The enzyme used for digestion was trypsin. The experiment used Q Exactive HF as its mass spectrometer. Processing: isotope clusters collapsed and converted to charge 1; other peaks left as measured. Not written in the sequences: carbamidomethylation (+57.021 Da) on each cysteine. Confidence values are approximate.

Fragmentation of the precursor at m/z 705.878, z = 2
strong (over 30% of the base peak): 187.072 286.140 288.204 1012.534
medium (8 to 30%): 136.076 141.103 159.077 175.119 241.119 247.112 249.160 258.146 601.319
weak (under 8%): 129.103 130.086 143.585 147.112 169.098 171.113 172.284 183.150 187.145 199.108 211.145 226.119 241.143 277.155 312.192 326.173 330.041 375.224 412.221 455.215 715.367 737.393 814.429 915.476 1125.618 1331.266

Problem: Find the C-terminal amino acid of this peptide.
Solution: Residue: lysine (K).

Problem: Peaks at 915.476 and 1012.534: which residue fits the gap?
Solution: A difference of 97.058 is observed; it matches proline (P), residue mass 97.053.

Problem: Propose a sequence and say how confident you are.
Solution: DAVLPTVNPEVEK
Match confidence: 99%
Runners-up: none in contention

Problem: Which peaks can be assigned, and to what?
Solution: 129.103 y1-H2O | 130.086 y1-NH3 | 147.112 y1 | 159.077 a2 | 171.113 int(AV) | 183.150 int(LP-CO) | 187.072 b2 | 199.108 int(PT) | 211.145 int(LP) | 258.146 a3 | 286.140 b3 | 312.192 int(LPT) | 326.173 int(PEV) | 375.224 y3 | 412.221 int(PTVN) | 455.215 int(PEVE) | 601.319 y5 | 715.367 y6 | 814.429 y7 | 915.476 y8 | 1012.534 y9 | 1125.618 y10

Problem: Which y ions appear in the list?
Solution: y1, y3, y5, y6, y7, y8, y9 and y10.

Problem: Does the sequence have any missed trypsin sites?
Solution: Zero missed sites.

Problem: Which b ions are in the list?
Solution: b2 and b3.

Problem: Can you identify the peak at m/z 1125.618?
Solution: The ion y10 gives the peak at m/z 1125.618; it corresponds to the last 10 residues (LPTVNPEVEK), charge 1+.